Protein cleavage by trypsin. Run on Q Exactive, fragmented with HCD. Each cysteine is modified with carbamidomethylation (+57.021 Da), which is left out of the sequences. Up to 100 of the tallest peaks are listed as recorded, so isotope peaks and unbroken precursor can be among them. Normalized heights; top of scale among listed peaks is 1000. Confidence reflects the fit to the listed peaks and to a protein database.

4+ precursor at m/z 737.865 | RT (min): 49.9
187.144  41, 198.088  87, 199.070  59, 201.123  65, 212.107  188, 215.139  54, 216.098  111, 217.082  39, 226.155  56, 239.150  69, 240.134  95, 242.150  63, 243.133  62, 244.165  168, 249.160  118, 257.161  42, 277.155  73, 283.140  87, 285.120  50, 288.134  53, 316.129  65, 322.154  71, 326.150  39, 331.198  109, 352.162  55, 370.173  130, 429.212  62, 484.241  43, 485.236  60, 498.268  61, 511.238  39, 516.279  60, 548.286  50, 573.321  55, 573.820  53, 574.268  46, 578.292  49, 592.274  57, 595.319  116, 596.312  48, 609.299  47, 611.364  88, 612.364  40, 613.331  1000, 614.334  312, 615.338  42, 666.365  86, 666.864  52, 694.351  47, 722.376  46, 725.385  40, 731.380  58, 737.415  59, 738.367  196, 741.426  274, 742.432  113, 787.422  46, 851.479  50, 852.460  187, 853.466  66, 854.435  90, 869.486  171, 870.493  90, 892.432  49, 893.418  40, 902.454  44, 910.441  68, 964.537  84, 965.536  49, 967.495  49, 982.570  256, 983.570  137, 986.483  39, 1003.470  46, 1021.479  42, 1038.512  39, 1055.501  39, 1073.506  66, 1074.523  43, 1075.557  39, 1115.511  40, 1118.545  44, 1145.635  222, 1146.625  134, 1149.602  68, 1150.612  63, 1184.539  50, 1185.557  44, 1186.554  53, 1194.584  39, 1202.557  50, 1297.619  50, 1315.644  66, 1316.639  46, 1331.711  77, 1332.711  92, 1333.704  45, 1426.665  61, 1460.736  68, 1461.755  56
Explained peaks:
SQ-H2O internal: 198.09
SI internal: 201.12
LE-CO internal: 215.14
SQ internal: 216.10
y2-H2O: 226.16
LQ internal: 242.15
LE internal: 243.13
y2: 244.17
YL-CO internal: 249.16
QK internal: 257.16
YL internal: 277.16
PGQ internal: 283.14
b3-H2O: 285.12
EW-CO internal: 288.13
EW internal: 316.13
y3: 331.20
PGQS internal: 370.17
LEW internal: 429.21
b5-H2O: 485.24
y5-H2O: 498.27
y5: 516.28
y10++: 573.32
y10++ iso1: 573.82
YLEW internal: 592.27
y6-H2O: 595.32
y6-NH3: 596.31
y6: 613.33
y6 iso1: 614.33
y6 iso2: 615.34
y11++: 666.37
y11++ iso1: 666.86
y24++++: 694.35
y12-NH3++: 722.38
y7: 741.43
y7 iso1: 742.43
y13++: 787.42
y8-H2O: 851.48
y8-NH3: 852.46
y8-NH3 iso1: 853.47
y8: 869.49
y8 iso1: 870.49
b16-H2O++: 893.42
y16-H2O++: 967.50
y9: 982.57
y9 iso1: 983.57
y10: 1145.64
y11: 1331.71
y11 iso1: 1332.71
y11 iso2: 1333.70
Putative peptide: SSQSIVHSNGNTYLEWYLQKPGQSPK
Posterior probability: 85%
Not ruled out: something unlisted (prob. 15%)
Chemical formula: C131H198N36O42; Matched intensity: 64%; Measured neutral mass: 2947.431 Da